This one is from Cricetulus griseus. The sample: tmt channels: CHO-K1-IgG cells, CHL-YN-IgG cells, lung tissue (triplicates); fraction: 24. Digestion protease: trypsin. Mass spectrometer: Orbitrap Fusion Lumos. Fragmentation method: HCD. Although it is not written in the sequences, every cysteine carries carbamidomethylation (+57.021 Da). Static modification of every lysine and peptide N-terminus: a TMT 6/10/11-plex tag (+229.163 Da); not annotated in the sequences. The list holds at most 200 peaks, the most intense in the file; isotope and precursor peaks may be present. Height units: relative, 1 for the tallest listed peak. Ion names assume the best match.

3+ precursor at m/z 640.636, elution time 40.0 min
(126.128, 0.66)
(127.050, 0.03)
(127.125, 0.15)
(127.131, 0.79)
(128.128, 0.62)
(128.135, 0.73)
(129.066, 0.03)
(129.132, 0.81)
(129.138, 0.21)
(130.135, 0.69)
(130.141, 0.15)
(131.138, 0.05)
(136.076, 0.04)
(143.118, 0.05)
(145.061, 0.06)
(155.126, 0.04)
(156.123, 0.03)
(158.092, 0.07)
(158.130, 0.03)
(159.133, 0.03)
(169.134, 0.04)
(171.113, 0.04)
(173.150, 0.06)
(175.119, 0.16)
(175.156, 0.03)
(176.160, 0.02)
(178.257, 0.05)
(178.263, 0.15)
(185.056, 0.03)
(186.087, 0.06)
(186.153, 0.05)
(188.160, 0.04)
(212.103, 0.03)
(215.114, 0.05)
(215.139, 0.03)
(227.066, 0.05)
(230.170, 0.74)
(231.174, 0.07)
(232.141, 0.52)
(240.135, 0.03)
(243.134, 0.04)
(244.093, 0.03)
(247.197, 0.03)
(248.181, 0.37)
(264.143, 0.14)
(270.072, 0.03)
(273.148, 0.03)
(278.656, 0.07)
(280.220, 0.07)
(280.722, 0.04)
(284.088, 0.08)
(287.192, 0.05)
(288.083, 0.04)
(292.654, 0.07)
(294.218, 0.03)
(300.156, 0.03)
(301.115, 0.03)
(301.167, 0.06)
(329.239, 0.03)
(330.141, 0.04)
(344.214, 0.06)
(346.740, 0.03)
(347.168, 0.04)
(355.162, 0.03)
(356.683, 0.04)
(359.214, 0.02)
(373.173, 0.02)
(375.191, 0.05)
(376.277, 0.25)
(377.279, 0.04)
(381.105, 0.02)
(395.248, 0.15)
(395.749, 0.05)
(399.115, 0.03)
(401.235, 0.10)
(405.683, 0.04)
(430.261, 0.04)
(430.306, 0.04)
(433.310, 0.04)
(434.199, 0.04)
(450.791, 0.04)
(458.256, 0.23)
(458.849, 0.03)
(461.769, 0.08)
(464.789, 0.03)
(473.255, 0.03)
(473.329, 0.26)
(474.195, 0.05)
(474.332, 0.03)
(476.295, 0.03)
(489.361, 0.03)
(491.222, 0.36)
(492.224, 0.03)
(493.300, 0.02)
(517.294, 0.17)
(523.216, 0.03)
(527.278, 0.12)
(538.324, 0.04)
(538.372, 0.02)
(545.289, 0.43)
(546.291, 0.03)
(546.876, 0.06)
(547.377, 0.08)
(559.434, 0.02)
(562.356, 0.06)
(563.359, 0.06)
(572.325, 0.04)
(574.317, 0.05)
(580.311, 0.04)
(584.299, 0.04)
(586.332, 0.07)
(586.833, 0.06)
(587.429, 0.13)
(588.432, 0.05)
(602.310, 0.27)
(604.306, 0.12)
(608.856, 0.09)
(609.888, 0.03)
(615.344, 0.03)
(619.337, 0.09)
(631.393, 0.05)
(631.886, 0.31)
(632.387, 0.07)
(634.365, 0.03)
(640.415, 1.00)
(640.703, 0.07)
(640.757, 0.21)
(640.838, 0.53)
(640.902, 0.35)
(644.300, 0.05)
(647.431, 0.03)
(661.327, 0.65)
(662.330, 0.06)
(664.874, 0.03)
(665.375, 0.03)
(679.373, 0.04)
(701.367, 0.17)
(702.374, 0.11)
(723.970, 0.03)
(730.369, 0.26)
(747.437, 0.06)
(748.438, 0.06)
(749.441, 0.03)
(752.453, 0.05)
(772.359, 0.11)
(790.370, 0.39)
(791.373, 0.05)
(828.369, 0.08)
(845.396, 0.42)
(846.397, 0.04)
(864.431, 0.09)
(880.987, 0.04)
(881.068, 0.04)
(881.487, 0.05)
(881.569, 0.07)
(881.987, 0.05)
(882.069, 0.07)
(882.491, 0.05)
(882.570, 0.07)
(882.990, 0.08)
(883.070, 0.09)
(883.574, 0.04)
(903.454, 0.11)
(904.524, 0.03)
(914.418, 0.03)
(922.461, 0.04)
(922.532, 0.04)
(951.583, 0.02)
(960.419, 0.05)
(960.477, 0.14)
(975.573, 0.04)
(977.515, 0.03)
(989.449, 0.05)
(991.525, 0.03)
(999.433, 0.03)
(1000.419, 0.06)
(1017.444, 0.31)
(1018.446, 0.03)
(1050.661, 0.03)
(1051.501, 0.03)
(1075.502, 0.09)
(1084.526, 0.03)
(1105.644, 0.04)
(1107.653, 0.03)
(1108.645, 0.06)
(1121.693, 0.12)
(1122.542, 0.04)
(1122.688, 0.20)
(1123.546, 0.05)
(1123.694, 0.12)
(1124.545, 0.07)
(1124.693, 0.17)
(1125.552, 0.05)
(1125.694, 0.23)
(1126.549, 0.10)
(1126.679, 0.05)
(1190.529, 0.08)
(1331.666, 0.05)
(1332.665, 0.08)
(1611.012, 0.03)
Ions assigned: 126.128: tag reporter | 127.050: GS-H2O internal | 127.125: tag reporter | 127.131: tag reporter | 128.128: tag reporter | 128.135: tag reporter | 129.132: tag reporter | 129.138: tag reporter | 130.135: tag reporter | 130.141: tag reporter | 131.138: tag reporter | 143.118: GL-CO internal | 145.061: GS internal | 158.092: y1-NH3 | 171.113: GL internal | 175.119: y1 | 186.087: GQ internal | 215.114: y2-NH3 | 215.139: LE-CO internal | 230.170: whole tag | 231.174: whole tag M+1 | 232.141: y2 | 243.134: LE internal | 244.093: QD internal | 287.192: b1 | 288.083: DN[Deamidated]G internal | 300.156: GLE internal | 301.115: GQD internal | 330.141: y3-NH3 | 344.214: b2 | 347.168: y3 | 373.173: LGSD internal | 401.235: b3 | 430.261: a4 | 434.199: y4 | 458.256: b4 | 474.195: y5-NH3 | 491.222: y5 | 492.224: y5 M+1 | 517.294: a5 | 527.278: b5-H2O | 545.289: b5 | 546.291: b5 M+1 | 574.317: a6 | 584.299: b6-H2O | 602.310: b6 | 604.306: y6 | 644.300: y7-NH3 | 661.327: y7 | 662.330: y7 M+1 | 702.374: a7 | 730.369: b7 | 772.359: y8-H2O | 790.370: y8 | 791.373: y8 M+1 | 828.369: b8-NH3 | 845.396: b8 | 846.397: b8 M+1 | 903.454: y9 | 960.419: b9 | 960.477: y10 | 989.449: a10 | 999.433: b10-H2O | 1000.419: b10-NH3 | 1017.444: b10 | 1018.446: b10 M+1 | 1075.502: y11 | 1190.529: y12
Top candidate: GGGGSGQDN[Deamidated]GLEGLGSDGR
Probability: 99%
Explained intensity: 55%; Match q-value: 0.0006; Organism: Cricetulus griseus; Neutral mass: 1918.886 Da; Order not shown by the fragments: none